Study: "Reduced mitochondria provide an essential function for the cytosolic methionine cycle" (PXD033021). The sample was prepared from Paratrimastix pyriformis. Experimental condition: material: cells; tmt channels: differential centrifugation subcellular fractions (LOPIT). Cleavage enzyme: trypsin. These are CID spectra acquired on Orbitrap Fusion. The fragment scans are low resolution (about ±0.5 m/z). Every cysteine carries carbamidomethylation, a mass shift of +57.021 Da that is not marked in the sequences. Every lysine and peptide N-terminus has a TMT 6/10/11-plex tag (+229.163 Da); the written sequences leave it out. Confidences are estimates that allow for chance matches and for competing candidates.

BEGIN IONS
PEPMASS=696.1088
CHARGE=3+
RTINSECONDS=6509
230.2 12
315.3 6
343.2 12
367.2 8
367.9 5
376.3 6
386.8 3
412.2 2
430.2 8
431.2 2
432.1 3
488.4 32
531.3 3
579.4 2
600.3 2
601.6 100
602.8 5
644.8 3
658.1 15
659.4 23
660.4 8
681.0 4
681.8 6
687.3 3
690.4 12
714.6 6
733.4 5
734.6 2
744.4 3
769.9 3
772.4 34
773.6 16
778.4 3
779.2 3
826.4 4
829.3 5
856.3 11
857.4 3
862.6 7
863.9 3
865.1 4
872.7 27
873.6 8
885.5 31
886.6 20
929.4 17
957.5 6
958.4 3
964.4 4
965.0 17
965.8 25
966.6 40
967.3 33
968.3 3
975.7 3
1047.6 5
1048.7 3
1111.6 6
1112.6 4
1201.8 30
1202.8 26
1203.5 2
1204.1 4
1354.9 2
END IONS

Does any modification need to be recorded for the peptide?
None to report.

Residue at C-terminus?
K (lysine).

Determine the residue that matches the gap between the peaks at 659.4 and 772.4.
The spacing of 113.0 matches leucine or isoleucine (L/I), whose residue mass is 113.1.

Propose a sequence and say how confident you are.
ISTQLIPELEKK 0.99

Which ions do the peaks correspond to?
a1 = 315.3, b1 = 343.2, y2^2+ = 367.2, y1 = 376.3, b2-H2O = 412.2, b2 = 430.2, b2 isotope = 431.2, y4^2+ = 488.4, b3 = 531.3, y6^2+ = 601.6, y7^2+ = 658.1, b4 = 659.4, b4 isotope = 660.4, parent-H2O^3+ = 690.4, y8^2+ = 714.6, y2 = 733.4, y2 isotope = 734.6, a5 = 744.4, b5 = 772.4, b5 isotope = 773.6, y9^2+ = 778.4, b11^2+ = 856.3, y3 = 862.6, y11^2+ = 872.7, b6 = 885.5, b6 isotope = 886.6, y4-H2O = 957.5, y4-H2O isotope = 958.4, y4 = 975.7, b8 = 1111.6, b8 isotope = 1112.6, y6 = 1201.8, y6 isotope = 1202.8

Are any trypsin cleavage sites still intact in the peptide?
1 (after K11).

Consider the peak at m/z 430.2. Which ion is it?
Peak m/z 430.2 -> b2: the first 2 residues (IS), charge 1+.

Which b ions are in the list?
b1, b2, b3, b4, b5, b6, b8 and b11.

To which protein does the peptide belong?
40S ribosomal protein S7 (PAPYR_4824, A0ABQ8UJ93), residues 76 to 87.